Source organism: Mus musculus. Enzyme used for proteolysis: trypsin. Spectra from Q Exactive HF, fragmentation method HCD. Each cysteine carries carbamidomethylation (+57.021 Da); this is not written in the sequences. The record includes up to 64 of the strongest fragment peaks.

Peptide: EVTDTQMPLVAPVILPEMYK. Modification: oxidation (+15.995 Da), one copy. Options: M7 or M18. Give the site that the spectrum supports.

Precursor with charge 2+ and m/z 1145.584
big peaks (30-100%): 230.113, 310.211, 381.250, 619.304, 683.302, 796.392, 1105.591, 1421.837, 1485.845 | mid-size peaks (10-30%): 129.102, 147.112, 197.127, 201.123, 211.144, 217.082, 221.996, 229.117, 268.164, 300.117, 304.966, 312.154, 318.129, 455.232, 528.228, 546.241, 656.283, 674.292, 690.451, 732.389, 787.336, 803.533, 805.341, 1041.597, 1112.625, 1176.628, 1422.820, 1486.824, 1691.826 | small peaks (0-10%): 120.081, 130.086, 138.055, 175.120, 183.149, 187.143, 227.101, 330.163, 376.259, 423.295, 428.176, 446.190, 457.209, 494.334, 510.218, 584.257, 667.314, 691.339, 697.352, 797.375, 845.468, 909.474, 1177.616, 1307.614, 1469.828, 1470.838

The modified site is M18, giving EVTDTQMPLVAPVILPEM(+15.99)YK. With the modification on M18 there is a fit to y5 at 683.302, y9 at 1105.591 and y13 at 1485.845; with it on M7 there is not.

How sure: secure, 99%
Peak assignments:
147.112,y1
457.209,y3
683.302,y5
796.392,y6
909.474,y7
1105.591,y9
1176.628,y10
1485.845,y13
229.117,b2
330.163,b3
546.241,b5
674.292,b6
805.341,b7
129.102,y1-H2O
130.086,y1-NH3
619.304,y5-CH4SO
732.389,y6-CH4SO
845.468,y7-CH4SO
1041.597,y9-CH4SO
1112.625,y10-CH4SO
1421.837,y13-CH4SO
312.154,b3-H2O
528.228,b5-H2O
656.283,b6-H2O
787.336,b7-H2O
201.123,a2
183.149,int(PL-CO)
197.127,int(PV)
211.144,int(PL)
217.082,int(TD)
227.101,int(PE)
230.113,int(TQ)
268.164,int(VAP)
300.117,int(TDT-H2O)
310.211,int(PLV)
318.129,int(TDT)
381.250,int(PLVA)
423.295,int(PVIL)
446.190,int(TDTQ)